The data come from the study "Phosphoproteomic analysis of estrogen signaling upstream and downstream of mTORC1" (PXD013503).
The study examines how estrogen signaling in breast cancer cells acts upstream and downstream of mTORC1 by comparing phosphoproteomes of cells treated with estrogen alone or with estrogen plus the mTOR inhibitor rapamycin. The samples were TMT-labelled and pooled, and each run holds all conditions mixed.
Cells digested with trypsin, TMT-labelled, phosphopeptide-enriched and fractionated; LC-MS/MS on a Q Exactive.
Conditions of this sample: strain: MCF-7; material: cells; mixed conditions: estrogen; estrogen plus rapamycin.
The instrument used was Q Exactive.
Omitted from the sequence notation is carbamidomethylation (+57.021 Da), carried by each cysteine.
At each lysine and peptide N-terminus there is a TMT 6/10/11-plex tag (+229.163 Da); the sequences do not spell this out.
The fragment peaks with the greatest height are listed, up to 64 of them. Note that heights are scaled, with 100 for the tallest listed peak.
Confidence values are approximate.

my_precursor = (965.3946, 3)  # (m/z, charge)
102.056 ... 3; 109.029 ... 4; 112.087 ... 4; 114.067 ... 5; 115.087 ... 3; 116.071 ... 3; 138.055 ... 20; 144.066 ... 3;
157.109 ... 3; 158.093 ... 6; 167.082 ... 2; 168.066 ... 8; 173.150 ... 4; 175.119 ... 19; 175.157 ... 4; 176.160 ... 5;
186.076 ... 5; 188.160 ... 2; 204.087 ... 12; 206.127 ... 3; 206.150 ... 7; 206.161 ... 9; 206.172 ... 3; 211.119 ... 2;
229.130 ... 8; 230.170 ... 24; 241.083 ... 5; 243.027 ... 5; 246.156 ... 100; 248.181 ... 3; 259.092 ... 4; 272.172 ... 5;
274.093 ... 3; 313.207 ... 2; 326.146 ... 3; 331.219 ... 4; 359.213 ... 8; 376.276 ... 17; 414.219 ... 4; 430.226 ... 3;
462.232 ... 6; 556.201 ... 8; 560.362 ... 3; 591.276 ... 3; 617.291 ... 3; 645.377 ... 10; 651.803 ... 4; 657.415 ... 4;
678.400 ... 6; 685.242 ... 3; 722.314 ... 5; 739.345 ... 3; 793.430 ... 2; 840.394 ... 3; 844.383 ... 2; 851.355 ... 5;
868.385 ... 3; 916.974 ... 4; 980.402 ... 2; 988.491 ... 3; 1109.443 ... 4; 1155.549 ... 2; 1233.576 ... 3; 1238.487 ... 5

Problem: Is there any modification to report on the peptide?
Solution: Yes. Reportable: phosphorylation on S9.

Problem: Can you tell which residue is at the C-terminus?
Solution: Arginine [R].

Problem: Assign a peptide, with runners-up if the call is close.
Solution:
  ESRQEEMNS(ph)QQEEEEMETDAR [very high]

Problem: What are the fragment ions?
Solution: imm(E) (102.056), imm(R-NH3) (112.087), y1-H2O (157.109), y1-NH3 (158.093), y1 (175.119), y2-NH3 (229.130), intact tag (230.170), int(EE-H2O) (241.083), y2 (246.156), int(EE) (259.092), a1 (331.219), b1 (359.213), b5++ (430.226), y4 (462.232), y5 (591.276), b8++ (617.291), b9-H3PO4++ (651.803), y6 (722.314), b12-H3PO4++ (844.383), y7 (851.355), y8 (980.402), b6 (988.491), y9 (1109.443), b8 (1233.576), y10 (1238.487)

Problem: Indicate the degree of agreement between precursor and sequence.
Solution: Referenced to the computed m/z of 965.3933, the error is +1.3 ppm.